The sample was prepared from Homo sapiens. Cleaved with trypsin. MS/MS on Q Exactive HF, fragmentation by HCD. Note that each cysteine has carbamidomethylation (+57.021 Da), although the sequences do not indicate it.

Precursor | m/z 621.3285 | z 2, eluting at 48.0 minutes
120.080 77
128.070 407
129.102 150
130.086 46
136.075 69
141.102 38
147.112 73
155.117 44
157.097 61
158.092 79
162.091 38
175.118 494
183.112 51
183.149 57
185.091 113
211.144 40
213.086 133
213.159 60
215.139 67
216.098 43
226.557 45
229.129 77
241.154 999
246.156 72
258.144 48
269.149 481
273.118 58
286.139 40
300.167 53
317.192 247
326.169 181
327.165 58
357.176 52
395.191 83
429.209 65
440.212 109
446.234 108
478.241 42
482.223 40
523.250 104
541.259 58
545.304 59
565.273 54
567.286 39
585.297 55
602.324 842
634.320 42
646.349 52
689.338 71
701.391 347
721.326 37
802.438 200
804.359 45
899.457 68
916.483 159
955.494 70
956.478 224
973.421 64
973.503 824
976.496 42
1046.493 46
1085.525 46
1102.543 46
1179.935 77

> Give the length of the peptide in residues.
12 amino acid residues.

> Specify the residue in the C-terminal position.
That is arginine (R).

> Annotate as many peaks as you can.
mz,ion
175.12,y1
246.16,y2
317.19,y3
446.23,y4
545.30,y5
602.32,y6
701.39,y7
802.44,y8
916.48,y9
973.50,y10
1102.54,y11
269.15,b2
326.17,b3
440.21,b4
541.26,b5
158.09,y1-NH3
229.13,y2-NH3
300.17,y3-NH3
429.21,y4-NH3
585.30,y6-NH3
899.46,y9-NH3
955.49,y10-H2O
956.48,y10-NH3
1085.53,y11-NH3
523.25,b5-H2O
241.15,a2
129.10,int VG-CO
157.10,int VG
216.10,int NT
258.14,int TVG
273.12,int GNT
286.14,int GVE
357.18,int GVEA

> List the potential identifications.
[+26.0157]-LEGNTVGVEAAR
Reliability: 0.85

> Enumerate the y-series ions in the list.
y1, y2, y3, y4, y5, y6, y7, y8, y9, y10 and y11.

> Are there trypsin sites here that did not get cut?
No missed sites.

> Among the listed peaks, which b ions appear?
b2, b3, b4 and b5.